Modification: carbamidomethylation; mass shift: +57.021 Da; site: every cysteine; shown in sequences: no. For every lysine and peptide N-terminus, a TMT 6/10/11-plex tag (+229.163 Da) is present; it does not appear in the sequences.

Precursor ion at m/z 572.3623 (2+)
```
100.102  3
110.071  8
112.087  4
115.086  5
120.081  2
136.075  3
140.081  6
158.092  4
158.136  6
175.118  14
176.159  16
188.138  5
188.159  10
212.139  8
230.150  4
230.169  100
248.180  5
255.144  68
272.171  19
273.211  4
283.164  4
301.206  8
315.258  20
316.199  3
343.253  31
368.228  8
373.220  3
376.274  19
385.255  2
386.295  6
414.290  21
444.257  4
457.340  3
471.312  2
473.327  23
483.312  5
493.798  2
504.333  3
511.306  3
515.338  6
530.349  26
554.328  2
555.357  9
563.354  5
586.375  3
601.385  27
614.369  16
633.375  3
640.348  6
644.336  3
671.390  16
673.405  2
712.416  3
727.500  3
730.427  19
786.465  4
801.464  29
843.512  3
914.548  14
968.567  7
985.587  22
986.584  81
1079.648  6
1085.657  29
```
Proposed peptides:
* LAEAGPK (99%)
Chemical formula: C46[13C]8H92N10[15N]2O14; Theoretical neutral mass: 1142.7065 Da; Precursor error: +3.1 ppm; Protein match: Tubulin--tyrosine ligase-like protein 12 SET-like domain-containing protein (NEMVEDRAFT_v1g78861, A7RF17); Residues: 402-408; Taxon: Nematostella vectensis
Marked peaks:
ion	m/z
y(1)	376.274
y(2)	473.327
y(3)	530.349
y(4)	601.385
y(5)	730.427
y(6)	801.464
b(1)	343.253
b(2)	414.290
b(4)	614.369
b(5)	671.390
y(5)-H2O	712.416
a(1)	315.258
a(2)	386.295
a(3)	515.338
a(4)	586.375
p-H2O^2+	563.354
tag ion	230.169

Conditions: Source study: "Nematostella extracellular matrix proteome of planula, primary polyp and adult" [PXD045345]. The sample was taken from Nematostella vectensis. Conditions of this sample: material: decellularized mesoglea (extracellular matrix). Proteins were proteolysed with trypsin. Spectrometer: Q Exactive.